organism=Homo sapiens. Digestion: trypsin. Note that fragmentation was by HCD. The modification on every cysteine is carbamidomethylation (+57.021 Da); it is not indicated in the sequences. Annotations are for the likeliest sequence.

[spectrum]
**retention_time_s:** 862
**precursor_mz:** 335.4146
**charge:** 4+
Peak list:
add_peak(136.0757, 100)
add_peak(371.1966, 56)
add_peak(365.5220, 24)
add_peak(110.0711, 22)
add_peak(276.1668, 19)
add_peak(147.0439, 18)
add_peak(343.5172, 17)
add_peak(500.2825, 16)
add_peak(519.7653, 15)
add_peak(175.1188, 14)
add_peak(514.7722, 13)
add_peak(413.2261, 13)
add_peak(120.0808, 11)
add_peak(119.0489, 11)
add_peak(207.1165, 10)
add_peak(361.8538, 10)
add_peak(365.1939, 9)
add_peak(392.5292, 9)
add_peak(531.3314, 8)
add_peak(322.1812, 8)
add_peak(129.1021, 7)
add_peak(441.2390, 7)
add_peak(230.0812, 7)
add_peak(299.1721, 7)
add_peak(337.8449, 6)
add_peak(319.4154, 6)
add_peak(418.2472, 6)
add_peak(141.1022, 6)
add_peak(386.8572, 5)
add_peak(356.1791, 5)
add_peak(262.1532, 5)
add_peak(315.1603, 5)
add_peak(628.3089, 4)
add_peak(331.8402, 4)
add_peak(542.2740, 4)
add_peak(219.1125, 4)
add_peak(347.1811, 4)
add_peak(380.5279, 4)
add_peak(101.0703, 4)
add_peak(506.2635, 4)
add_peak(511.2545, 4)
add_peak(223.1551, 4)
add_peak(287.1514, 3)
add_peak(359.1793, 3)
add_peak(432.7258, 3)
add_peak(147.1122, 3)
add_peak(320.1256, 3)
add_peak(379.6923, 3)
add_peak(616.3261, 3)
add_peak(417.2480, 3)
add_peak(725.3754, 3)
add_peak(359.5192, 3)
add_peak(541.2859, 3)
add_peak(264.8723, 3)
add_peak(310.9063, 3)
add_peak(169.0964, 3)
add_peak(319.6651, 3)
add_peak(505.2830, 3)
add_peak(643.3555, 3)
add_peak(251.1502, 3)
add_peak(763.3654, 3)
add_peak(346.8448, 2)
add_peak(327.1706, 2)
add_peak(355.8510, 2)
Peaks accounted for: 175.1188 -> y1; 276.1668 -> y2; 413.2261 -> y3; 207.1165 -> y3++; 541.2859 -> y4; 725.3754 -> y6; 441.2390 -> y7++; 514.7722 -> y8++; 343.5172 -> y8+++; 392.5292 -> y9+++; 432.7258 -> y7-NH3++; 506.2635 -> y8-NH3++; 319.4154 -> p-CH4SO++++; 101.0703 -> Imm-Q; 110.0711 -> Imm-H; 120.0808 -> Imm-F; 136.0757 -> Imm-Y; 319.6651 -> p-CH4SO++++ 13C
Shortlist:
  YM(ox)FRPSQHTR (prob. 0.99)
Modifications: oxidation on M2 | Elemental formula: C58H87N19O16S | Error: -0.4 ppm | From protein: Inhibin alpha chain (INHA, P05111) | Taxon: Homo sapiens | Neutral mass: 1337.629 Da | Stretches of unproven order: P5-S6